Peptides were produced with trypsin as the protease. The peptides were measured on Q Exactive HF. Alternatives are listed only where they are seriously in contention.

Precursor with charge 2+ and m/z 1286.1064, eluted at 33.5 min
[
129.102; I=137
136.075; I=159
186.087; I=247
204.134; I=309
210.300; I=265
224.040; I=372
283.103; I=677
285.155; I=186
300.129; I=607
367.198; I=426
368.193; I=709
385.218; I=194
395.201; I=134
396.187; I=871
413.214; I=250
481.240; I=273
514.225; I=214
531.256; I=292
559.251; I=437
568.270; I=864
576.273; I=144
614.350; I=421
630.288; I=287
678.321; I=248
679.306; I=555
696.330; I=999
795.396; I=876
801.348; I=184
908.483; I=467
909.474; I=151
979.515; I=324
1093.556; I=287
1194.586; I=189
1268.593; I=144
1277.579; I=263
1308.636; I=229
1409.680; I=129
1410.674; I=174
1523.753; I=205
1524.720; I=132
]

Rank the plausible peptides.
QGNLYAGDTQNTNTNALVQSNYGK 99%

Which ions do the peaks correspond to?
696.33: y6; 795.40: y7; 396.19: b4-17; 568.27: y5; 283.10: b3-17; 300.13: b3; 679.31: y6-17; 908.48: y8; 559.25: b5-17; 367.20: y3; 979.52: y9; 204.13: y2; 630.29: b6-17; 1093.56: y10; 481.24: y4; 1277.58: precursor-17^2; 413.21: b4; 678.32: y6-18; 186.09: b2; 1308.64: y12; 1523.75: y14; 385.22: a4; 285.16: internal GNL; 801.35: b8-18; 1410.67: y13 M+1; 136.08: imm Y; 576.27: b5; 129.10: y1-18; 395.20: b4-18; 1409.68: y13

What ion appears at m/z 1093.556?
Ion: y10. m/z: 1093.556. Corresponds to the last 10 residues (NALVQSNYGK), charge 1+.

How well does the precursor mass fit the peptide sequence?
The error is -0.6 ppm, given a calculated m/z of 1286.1071.